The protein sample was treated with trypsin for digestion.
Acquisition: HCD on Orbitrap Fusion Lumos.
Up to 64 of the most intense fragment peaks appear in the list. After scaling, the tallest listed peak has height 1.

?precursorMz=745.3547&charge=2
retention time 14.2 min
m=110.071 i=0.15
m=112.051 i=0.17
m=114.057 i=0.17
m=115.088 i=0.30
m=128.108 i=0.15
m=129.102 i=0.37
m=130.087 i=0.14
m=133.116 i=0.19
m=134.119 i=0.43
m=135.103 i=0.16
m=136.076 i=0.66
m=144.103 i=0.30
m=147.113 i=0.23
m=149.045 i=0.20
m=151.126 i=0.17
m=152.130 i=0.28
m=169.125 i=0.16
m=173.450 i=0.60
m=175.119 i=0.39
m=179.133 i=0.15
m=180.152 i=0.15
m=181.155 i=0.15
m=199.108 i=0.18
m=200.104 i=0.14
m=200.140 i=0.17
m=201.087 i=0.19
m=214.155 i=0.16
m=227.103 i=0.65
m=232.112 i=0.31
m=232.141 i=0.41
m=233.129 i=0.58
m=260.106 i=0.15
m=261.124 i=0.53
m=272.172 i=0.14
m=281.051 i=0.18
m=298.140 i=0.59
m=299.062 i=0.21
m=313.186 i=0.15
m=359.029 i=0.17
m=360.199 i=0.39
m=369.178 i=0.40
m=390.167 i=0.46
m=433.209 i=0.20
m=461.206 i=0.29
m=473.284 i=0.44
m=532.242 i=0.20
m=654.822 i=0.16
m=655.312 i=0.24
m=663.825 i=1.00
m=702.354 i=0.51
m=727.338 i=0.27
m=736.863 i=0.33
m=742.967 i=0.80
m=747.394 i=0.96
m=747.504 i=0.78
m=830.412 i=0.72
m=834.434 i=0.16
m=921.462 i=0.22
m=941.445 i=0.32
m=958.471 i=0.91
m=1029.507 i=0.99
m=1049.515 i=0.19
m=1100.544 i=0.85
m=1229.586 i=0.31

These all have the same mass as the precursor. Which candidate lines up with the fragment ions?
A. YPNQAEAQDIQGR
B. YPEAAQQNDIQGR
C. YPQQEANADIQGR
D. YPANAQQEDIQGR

Option B. Counting the matched b and y ions gives 7 for A, 15 for B, 7 for C and 7 for D.

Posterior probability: 0.99
Fragment assignments: 663.825 y12^2; 1029.507 y9; 958.471 y8; 1100.544 y10; 830.412 y7; 136.076 immonium Y; 227.103 int. PE; 298.140 int. PEA; 233.129 a2; 261.124 b2; 702.354 y6; 390.167 b3; 473.284 y4; 232.141 y2; 369.178 int. PEAA; 360.199 y3; 175.119 y1; 941.445 y8-NH3; 1229.586 y11; 461.206 b4; 655.312 y12-NH3^2; 433.209 a4; 532.242 b5; 201.087 int. EA; 199.108 int. PE-CO; 654.822 y12-H2O^2; 200.104 int. AQ